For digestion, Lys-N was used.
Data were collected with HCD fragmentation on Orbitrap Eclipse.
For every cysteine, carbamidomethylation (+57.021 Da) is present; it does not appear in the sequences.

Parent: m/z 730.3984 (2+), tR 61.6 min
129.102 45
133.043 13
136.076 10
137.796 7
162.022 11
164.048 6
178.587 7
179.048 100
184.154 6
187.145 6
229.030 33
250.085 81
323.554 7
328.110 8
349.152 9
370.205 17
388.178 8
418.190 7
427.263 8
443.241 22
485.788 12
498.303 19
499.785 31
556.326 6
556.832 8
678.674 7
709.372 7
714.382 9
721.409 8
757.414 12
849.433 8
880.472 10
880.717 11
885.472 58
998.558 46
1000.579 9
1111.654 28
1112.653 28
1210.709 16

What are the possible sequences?
KQVAASTAQLLVAC
Certainty: 0.99

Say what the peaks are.
179.048	y1
250.085	y2
349.152	y3
427.263	b4
498.303	b5
757.414	b8
885.472	b9
443.241	b9^2
998.558	b10
499.785	b10^2
1111.654	b11
556.326	b11^2
1210.709	b12
370.205	b8-H2O^2
388.178	internal STAQ
133.043	imm C(cam)
556.832	b11^2 isotope
1112.653	b11 isotope

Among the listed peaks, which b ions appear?
b4, b5, b8, b9, b10, b11 and b12.

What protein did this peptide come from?
Talin-1 (TLN1, Q9Y490), residues 2429 to 2442; the same sequence is also encoded elsewhere (other genes: 1).

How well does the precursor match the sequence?
A theoretical m/z of 730.4005 puts the error at -2.9 ppm.

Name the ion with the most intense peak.
Identity of m/z 179.048: y1 - the last residue (C), charge 1+.